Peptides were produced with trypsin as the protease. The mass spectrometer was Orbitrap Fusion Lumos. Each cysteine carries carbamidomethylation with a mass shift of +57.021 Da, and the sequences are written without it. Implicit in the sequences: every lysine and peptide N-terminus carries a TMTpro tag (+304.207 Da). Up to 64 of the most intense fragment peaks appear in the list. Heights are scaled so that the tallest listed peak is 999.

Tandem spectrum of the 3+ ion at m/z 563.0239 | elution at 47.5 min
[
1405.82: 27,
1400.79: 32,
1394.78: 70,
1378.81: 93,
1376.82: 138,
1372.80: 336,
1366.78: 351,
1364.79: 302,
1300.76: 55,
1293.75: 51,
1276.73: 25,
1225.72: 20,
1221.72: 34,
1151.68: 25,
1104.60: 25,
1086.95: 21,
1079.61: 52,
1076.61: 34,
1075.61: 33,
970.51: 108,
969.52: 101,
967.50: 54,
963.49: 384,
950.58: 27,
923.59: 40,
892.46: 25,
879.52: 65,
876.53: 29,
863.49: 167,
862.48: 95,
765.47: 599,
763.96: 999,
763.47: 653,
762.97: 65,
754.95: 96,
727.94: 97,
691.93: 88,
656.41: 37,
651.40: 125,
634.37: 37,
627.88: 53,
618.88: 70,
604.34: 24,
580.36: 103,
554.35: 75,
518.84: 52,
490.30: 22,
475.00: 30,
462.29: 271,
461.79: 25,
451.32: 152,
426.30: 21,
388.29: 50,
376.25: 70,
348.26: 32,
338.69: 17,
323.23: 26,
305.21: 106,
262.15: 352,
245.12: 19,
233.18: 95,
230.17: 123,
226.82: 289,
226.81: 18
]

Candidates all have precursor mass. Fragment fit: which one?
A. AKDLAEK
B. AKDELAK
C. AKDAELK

A
Ion types: b and y; matched: 11 for A, 7 for B and 7 for C.

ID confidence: secure
Peak labels: 451.32 y1 +K; 580.36 y2 +E; 651.40 y3 +A; 879.52 y5 +DL; 656.41 y6²⁺ +K; 376.25 b1 +A; 923.59 b3 +KD; 462.29 b3²⁺; 518.84 b4²⁺ +L; 554.35 b5²⁺ +A; 618.88 b6²⁺ +E; 634.37 y3-NH3; 862.48 y5-NH3; 348.26 a1; 305.21 intact tag